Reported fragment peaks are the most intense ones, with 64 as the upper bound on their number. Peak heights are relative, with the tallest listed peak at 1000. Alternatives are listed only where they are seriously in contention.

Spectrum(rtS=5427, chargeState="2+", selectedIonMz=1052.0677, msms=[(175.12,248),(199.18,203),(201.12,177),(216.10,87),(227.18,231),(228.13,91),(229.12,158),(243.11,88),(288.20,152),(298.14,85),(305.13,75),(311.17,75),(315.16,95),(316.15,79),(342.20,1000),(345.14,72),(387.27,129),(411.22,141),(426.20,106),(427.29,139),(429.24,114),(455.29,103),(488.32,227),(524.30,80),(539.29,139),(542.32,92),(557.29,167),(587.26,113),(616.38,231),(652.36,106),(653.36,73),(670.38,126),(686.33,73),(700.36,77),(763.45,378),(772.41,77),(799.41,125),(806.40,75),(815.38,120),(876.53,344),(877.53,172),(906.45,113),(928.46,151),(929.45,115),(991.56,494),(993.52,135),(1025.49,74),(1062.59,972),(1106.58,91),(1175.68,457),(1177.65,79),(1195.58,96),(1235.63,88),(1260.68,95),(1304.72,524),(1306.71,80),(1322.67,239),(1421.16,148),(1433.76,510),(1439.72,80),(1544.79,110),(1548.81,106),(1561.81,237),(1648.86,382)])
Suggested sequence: LLDLSQEEIADLFQTVIR
Confidence in the match: 0.99
Competing matches: none in contention
Modifications: none | Mass error: -2.4 ppm | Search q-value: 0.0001 | Protein match: Nitrilase and fragile histidine triad fusion protein NitFhit (PSYICH_LOCUS6232, A0A9P0GDD2) | Residues: 347-364 | Neutral mass: 2102.121 Da | Stretches of unproven order: none
Interpreted peaks: y1 (175.12), a2 (199.18), internal LS (201.12), internal SQ (216.10), b2 (227.18), internal LD (229.12), y2 (288.20), internal DLS-H2O (298.14), internal DLS (316.15), b3 (342.20), internal SQE (345.14), y3 (387.27), a4 (427.29), internal LDLS (429.24), b4 (455.29), y4 (488.32), b5-H2O (524.30), b5 (542.32), y5 (616.38), b6-H2O (652.36), b6-NH3 (653.36), b6 (670.38), y6 (763.45), y13-H2O^2 (772.41), b7 (799.41), y7 (876.53), b8 (928.46), y8 (991.56), y9 (1062.59), y10 (1175.68), y11 (1304.72), b12-H2O (1322.67), y12 (1433.76), y13-NH3 (1544.79), y13 (1561.81), y14 (1648.86)

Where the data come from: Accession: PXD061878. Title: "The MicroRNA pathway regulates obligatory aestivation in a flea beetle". Sampled organism(s): Psylliodes chrysocephalus. Sample details: material: whole body, adult females (pool of 4). Proteins were digested with trypsin. Spectra were acquired by HCD fragmentation; the instrument was Q Exactive.